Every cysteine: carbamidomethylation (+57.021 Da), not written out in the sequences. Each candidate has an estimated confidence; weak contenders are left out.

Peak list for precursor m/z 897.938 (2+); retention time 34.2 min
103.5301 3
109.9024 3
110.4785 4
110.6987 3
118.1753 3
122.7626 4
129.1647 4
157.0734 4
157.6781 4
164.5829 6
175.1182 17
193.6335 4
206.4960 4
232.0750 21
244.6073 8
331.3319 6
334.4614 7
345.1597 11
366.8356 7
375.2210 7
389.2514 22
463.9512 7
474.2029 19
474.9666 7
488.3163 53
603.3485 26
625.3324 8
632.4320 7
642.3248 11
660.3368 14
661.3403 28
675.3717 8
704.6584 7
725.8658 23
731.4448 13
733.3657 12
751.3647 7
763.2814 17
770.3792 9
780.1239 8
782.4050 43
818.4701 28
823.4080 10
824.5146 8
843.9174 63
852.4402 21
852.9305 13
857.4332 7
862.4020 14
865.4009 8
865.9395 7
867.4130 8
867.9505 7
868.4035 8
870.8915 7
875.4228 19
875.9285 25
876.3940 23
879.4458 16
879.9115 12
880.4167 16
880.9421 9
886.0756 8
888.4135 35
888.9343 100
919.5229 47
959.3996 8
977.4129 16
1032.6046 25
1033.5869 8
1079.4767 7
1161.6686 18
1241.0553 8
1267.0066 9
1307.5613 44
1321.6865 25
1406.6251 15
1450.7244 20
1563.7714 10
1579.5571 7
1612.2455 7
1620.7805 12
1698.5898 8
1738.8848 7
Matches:
1. ACLECELTSKDVTLR (confidence 0.99)
Mods: only the fixed ones
Measured neutral mass: 1793.861 Da
Order not fixed by the main ion series: A1-C2, T13-L14
Labelled peaks:
175.1182,y1+
232.0750,b2+
345.1597,b3+
389.2514,y3+
474.2029,b4+
488.3163,y4+
603.3485,y5+
661.3403,y11++
725.8658,y12++
731.4448,y6+
763.2814,b6+
782.4050,y13++
818.4701,y7+
888.9343,precursor-H2O++
919.5229,y8+
959.3996,b8-H2O+
977.4129,b8+
1032.6046,y9+
1161.6686,y10+
1307.5613,b11+
1321.6865,y11+
1406.6251,b12+
1450.7244,y12+
1620.7805,b14+

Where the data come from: Conditions of this sample: run type: standard. The data were collected using HCD fragmentation. These are synthetic peptides, not a digest.